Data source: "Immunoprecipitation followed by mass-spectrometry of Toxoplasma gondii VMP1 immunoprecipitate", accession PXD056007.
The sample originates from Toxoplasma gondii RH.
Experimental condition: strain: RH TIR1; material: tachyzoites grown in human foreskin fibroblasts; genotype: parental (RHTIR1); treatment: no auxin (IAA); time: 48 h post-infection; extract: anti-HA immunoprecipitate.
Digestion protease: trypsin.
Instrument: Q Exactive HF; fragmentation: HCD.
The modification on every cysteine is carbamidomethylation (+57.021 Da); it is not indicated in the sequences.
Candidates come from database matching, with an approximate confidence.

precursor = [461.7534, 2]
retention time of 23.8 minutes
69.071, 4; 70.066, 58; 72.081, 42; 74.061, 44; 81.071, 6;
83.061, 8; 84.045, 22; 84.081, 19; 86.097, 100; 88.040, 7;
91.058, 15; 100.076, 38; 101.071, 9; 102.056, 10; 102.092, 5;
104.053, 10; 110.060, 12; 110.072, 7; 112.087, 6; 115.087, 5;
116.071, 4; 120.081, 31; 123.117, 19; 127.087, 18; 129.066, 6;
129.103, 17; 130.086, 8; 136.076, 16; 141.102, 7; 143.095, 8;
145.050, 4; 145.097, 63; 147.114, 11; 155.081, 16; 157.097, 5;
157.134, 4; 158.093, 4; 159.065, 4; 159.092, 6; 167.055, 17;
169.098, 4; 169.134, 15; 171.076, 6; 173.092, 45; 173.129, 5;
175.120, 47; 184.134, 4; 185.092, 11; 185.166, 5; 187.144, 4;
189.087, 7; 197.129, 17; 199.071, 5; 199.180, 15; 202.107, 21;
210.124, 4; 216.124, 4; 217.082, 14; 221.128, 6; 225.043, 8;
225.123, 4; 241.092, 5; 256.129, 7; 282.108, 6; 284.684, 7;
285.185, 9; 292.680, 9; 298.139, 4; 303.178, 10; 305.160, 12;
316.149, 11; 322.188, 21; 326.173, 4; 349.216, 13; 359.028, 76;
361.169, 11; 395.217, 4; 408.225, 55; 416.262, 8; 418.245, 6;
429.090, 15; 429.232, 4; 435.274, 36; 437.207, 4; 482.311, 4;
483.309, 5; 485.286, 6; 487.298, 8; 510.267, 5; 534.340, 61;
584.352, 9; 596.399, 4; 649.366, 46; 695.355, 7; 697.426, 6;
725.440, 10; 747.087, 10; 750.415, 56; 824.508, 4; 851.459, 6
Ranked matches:
1. ATTDVLFR, 99%
Modified residues: none; Precursor error: +0.3 ppm; Explained intensity: 44%; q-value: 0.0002; Observed mass: 921.492 Da; Order taken from the database: none
Fragment assignments: 72.081 [Imm-V] | 74.061 [Imm-T] | 86.097 [Imm-L/I] | 88.040 [Imm-D] | 112.087 [Imm-R-NH3] | 120.081 [Imm-F] | 145.097 [a2+] | 155.081 [b2-H2O+] | 158.093 [y1-NH3+] | 173.092 [b2+] | 175.120 [y1+] | 256.129 [b3-H2O+] | 298.139 [internal TDV-H2O] | 305.160 [y2-NH3+] | 316.149 [internal TDV] | 322.188 [y2+] | 418.245 [y3-NH3+] | 429.232 [internal TDVL] | 435.274 [y3+] | 534.340 [y4+] | 649.366 [y5+] | 750.415 [y6+] | 851.459 [y7+]